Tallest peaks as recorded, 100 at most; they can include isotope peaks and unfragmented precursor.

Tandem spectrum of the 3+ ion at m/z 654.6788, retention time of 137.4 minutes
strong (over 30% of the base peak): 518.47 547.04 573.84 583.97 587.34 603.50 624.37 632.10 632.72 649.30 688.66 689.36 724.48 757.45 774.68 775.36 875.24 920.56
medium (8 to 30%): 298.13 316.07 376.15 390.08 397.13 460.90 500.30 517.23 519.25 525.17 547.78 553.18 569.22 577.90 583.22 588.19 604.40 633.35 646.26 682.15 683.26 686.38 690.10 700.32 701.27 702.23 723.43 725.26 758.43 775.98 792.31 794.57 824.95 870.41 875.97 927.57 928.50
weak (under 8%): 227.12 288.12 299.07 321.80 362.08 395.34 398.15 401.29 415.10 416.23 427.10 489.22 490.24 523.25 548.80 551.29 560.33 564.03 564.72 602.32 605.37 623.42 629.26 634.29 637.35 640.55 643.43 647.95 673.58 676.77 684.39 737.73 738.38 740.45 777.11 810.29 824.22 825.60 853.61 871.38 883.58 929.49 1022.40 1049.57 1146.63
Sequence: DVTVTAIGIGDMFHEK[TMT6plex]
Reliability: 99%
Lower-ranked matches: none in contention
Theoretical neutral mass: 1961.0131 Da; Precursor mass error: +0.7 ppm; Source protein: Collagen alpha-2(VI) chain (COL6A2, P12110); Location: 751-766; Order taken from the database: D1-T3, T5-A6, M12-E15
Ion assignments: 632.10 = y9++; 774.68 = y12++; 688.66 = y10++; 547.04 = y7++; 518.47 = y6++; 587.34 = b6 or b12++; 603.50 = y8++; 757.45 = b8; 920.56 = y5; 700.32 = b7; 758.43 = b8 isotope; 460.90 = y5++; 870.41 = b9; 298.13 = b3-H2O; 376.15 = y1; 927.57 = b10; 316.07 = b3; 871.38 = b9 isotope; 288.12 = a3; 824.22 = y13++; 415.10 = b4

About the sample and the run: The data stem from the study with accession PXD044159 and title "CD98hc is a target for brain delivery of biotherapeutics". This sample is of Homo sapiens origin. Digestion protease: trypsin. Instrument = Orbitrap Fusion; fragmentation = CID. Fragment tolerance: 0.5 m/z.